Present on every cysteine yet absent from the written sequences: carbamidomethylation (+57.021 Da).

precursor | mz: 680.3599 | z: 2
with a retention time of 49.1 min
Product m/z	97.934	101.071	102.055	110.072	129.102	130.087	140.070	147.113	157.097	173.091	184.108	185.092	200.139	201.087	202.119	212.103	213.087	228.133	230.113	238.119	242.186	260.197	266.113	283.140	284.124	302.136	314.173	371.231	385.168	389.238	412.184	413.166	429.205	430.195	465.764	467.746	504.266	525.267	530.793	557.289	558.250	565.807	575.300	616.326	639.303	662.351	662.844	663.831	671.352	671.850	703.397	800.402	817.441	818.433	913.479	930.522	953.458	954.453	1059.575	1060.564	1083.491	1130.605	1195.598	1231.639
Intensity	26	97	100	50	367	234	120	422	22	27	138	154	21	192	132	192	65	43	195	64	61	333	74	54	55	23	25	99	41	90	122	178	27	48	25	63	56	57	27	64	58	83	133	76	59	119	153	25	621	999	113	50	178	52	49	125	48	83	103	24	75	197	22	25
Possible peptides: {"QTAELNKADELK": "confident"}
Calculated monoisotopic mass: 1358.7042 Da
Backbone bonds with an ion: 11 of 11
Source protein: Large ribosomal subunit protein uL13 (NEMVEDRAFT_v1g188032, A7SBZ8)
Protein positions: 179-190
Protein's organism: Nematostella vectensis
Stretches of unproven order: none
Marked peaks: 101.071 a1; 102.055 imm(E); 129.102 y1-H2O; 130.087 y1-NH3; 147.113 y1; 173.091 int. TA; 200.139 int. KA; 201.087 int. AE; 202.119 a2; 212.103 b2-H2O; 213.087 b2-NH3; 228.133 int. LN; 230.113 b2; 242.186 y2-H2O; 260.197 y2; 283.140 b3-H2O; 284.124 b3-NH3; 302.136 int. TAE; 314.173 int. AEL; 371.231 y3-H2O; 389.238 y3; 412.184 b4-H2O; 413.166 b4-NH3; 430.195 b4; 465.764 y8++; 504.266 y4; 525.267 b5-H2O; 557.289 y5-H2O; 565.807 y10++; 575.300 y5; 616.326 y11++; 639.303 b6-H2O; 671.352 p-H2O++; 671.850 p-NH3++; 703.397 y6; 800.402 y7-NH3; 817.441 y7; 930.522 y8; 953.458 b9-H2O; 954.453 b9-NH3; 1059.575 y9; 1083.491 b10-NH3; 1130.605 y10; 1195.598 b11-H2O; 1231.639 y11

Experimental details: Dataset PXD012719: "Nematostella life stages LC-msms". Sample source (organism): Nematostella vectensis. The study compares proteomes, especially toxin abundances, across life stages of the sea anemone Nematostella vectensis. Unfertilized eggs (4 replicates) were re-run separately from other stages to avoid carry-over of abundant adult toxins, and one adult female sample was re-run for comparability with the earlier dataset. Protease used: trypsin. MS/MS on Q Exactive, fragmentation by HCD.